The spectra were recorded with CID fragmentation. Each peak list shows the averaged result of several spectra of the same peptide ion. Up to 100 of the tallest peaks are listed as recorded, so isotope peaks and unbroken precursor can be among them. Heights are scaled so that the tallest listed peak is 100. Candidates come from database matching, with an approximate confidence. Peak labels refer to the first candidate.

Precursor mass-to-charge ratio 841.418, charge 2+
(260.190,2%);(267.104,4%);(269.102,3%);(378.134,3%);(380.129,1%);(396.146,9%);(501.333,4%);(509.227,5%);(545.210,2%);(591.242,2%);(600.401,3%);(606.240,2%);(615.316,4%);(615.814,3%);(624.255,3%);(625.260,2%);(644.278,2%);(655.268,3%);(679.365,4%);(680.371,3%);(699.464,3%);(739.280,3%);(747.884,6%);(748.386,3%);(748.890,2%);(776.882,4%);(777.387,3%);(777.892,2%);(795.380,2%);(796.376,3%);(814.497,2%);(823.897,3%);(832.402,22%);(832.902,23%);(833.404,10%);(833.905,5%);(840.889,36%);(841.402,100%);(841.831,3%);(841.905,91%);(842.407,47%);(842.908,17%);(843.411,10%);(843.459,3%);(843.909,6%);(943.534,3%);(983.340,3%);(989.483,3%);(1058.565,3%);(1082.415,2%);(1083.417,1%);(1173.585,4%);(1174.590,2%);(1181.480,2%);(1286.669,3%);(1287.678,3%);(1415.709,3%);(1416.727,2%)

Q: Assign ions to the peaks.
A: 260.190: y2; 501.333: y4; 600.401: y5; 699.464: y6; 814.497: y7; 943.534: y8; 1058.565: y9; 1173.585: y10; 1286.669: y11; 1415.709: y12; 776.882: y13 2+; 267.104: b2; 396.146: b3; 509.227: b4; 624.255: b5; 739.280: b6; 983.340: b8; 1082.415: b9; 1181.480: b10; 591.242: b10 2+; 655.268: b11 2+; 378.134: b3-H2O; 606.240: b5-H2O; 832.402: parent-H2O 2+; 841.402: parent 2+; 625.260: b5 13C; 777.387: y13 2+ 13C; 777.892: y13 2+ 13C2; 832.902: parent-H2O 2+ 13C; 833.404: parent-H2O 2+ 13C2; 833.905: parent-H2O 2+ 13C3; 841.905: parent 2+ 13C; 842.407: parent 2+ 13C2; 842.908: parent 2+ 13C3; 1083.417: b9 13C; 1174.590: y10 13C; 1287.678: y11 13C; 1416.727: y12 13C

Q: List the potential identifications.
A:
  EHELDDEDVVQIIK [confident]

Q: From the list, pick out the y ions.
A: y2, y4, y5, y6, y7, y8, y9, y10, y11, y12 and y13.

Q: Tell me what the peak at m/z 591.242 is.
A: The signal at m/z 591.242 is annotated b10 2+: the first 10 residues (EHELDDEDVV), charge 2+.

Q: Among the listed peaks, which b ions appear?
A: b2, b3, b4, b5, b6, b8, b9, b10 and b11.